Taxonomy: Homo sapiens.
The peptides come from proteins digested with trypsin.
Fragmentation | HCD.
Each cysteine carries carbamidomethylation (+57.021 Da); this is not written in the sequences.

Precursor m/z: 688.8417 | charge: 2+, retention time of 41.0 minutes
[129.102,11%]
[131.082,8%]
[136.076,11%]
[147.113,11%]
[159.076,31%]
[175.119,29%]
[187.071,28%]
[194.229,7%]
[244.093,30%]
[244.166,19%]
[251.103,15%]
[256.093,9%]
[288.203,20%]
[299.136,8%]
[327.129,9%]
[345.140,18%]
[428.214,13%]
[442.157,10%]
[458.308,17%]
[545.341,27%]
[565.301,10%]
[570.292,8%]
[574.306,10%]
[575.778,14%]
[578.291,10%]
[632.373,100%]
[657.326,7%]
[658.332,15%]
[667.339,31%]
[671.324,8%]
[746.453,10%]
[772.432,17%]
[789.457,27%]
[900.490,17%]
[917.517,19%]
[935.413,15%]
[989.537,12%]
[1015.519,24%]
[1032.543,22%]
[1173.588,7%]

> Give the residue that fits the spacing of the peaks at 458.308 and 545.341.
Observed difference: 87.033. Matching residue: serine (S). Residue mass: 87.032.

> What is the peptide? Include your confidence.
DAGTDQR[+0.9840]SSGIIR
Reliability: 90%
Lower-ranked matches: DAGTDQ[+0.9840]RSSGIIR, 10%
The site of the modification is ambiguous.

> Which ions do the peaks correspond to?
a(2) (159.08) | y(1) (175.12) | b(2) (187.07) | b(3) (244.09) | y(2) (288.20) | b(4)-H2O (327.13) | b(4) (345.14) | b(5)-H2O (442.16) | y(4) (458.31) | y(5) (545.34) | y(6) (632.37) | y(7)-NH3 (772.43) | y(7) (789.46) | y(8)-NH3 (900.49) | y(8) (917.52) | y(9)-NH3 (1015.52) | y(9) (1032.54) | y(11)-NH3 (1173.59)

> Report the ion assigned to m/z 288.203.
Identity of m/z 288.203: y(2) - the last 2 residues (IR), charge 1+.